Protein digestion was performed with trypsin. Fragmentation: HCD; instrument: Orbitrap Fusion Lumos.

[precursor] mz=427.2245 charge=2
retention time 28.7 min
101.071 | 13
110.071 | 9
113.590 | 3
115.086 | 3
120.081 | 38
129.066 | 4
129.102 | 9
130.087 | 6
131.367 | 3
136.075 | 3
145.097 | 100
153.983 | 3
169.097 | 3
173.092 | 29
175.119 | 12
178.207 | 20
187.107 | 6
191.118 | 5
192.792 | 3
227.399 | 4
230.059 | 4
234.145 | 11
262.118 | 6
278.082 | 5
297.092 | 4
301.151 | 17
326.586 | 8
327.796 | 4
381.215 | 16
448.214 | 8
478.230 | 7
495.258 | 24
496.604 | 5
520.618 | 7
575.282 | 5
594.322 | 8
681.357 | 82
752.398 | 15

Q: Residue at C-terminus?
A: That is lysine (K).

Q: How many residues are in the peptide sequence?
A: Its length is 8 residues.

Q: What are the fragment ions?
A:
234.145  y2 +SK
381.215  y3 +F
495.258  y4 +N
594.322  y5 +V
681.357  y6 +S
752.398  y7 +A
173.092  b2 +TA
129.102  y1-H2O
130.087  y1-NH3
478.230  y4-NH3
145.097  a2
169.097  int. SV-H2O
187.107  int. SV
262.118  int. NF
301.151  int. SVN
120.081  imm. F

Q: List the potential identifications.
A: TASVNFSK
Assignment confidence: high
Other contenders: none